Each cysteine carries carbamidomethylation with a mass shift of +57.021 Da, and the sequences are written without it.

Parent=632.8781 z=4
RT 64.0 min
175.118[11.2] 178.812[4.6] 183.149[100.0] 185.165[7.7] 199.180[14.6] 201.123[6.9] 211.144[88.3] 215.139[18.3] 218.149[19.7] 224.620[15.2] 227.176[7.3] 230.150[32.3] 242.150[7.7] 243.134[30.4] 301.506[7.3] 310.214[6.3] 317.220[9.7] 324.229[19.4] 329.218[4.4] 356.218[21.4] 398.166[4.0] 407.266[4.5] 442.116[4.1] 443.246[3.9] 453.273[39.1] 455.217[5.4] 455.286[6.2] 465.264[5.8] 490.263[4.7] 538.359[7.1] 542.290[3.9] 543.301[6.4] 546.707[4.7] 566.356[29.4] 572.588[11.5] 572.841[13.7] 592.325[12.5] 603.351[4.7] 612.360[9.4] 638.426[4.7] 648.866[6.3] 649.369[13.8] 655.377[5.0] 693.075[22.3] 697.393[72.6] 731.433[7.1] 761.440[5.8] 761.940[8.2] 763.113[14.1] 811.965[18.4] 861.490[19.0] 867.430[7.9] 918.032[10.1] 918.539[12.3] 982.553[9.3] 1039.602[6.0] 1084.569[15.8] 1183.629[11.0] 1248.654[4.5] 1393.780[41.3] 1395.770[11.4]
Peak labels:
y14++	697.39
y14+	1393.78
int PLIE	453.27
int PLIEI	566.36
y20+++	693.08
int LIE	356.22
y2+	218.15
int IPL	324.23
y17++	861.49
y16++	811.97
y11+	1084.57
y22+++	763.11
y22++++ iso1	572.84
y12++	592.33
y18++ iso1	918.54
y22++++	572.59
y12+	1183.63
y18++	918.03
y3+	317.22
y18+++	612.36
y19++	982.55
y15++ iso1	761.94
b3+	242.15
y2-NH3+	201.12
int PIV	310.21
y13++	648.87
int IEIV	455.29
y15++	761.44
y14+++	465.26
y19+++	655.38
int VTK	329.22
int EIVT	443.25
Interpretation: AGIPLIEIVTKPIVGAGERAPEVAK
P(correct): 99%
Precursor error: +3.8 ppm
Bonds covered: 13 of 24
Protein match: Aspartyl/glutamyl-tRNA(Asn/Gln) amidotransferase subunit B (gatB, A0ABY6ICH0)
Order not shown by the fragments: A1-I3, P4-L5, G15-E22, A24-K25

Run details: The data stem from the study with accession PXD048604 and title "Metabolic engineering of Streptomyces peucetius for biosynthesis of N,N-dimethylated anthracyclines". Origin (species): Streptomyces peucetius subsp. caesius. The proteins had been digested by trypsin. Spectra from Q Exactive HF, fragmentation method HCD.